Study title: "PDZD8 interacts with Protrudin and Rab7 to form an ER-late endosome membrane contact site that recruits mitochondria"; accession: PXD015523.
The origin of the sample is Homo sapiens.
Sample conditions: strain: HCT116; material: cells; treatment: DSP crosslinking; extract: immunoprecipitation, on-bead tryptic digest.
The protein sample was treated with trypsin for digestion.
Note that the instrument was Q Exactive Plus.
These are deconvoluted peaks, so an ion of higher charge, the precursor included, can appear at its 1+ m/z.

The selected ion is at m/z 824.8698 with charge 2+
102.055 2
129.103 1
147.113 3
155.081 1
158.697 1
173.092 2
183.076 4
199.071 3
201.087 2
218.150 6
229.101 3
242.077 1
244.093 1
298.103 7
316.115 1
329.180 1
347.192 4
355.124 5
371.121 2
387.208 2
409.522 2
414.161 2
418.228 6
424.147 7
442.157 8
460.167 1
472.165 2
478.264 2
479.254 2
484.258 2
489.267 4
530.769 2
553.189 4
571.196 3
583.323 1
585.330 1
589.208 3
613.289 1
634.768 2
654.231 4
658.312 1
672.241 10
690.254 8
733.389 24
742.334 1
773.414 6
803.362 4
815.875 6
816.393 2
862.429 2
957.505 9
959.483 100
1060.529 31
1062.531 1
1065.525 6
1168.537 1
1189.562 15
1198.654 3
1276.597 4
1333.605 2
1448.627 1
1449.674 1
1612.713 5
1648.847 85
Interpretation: EADGSETPEPFAAEAK [0.99]
Elemental formula: C70H105N17O29 | Mass error: -0.8 ppm | Matched intensity: 59% | Cleavages seen: 13 of 15 | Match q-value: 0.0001 | Protein: Staphylococcal nuclease domain-containing protein 1 (SND1, Q7KZF4) | Organism: Homo sapiens | Stretches of unproven order: E1-A2, P10-F11
Interpreted peaks: a(1) 102.055, y(1)-H2O 129.103, y(1) 147.113, a(2) 173.092, b(2)-H2O 183.076, b(2) 201.087, y(2) 218.150, int. ADG 244.093, b(3)-H2O 298.103, b(3) 316.115, y(3)-H2O 329.180, y(3) 347.192, b(4)-H2O 355.124, y(4) 418.228, b(5)-H2O 442.157, b(5) 460.167, y(5) 489.267, y(10)²⁺ 530.769, b(6)-H2O 571.196, b(6) 589.208, y(13)-H2O²⁺ 658.312, b(7)-H2O 672.241, b(7) 690.254, y(7) 733.389, y(8) 862.429, y(9) 959.483, y(10) 1060.529, y(11) 1189.562, y(12) 1276.597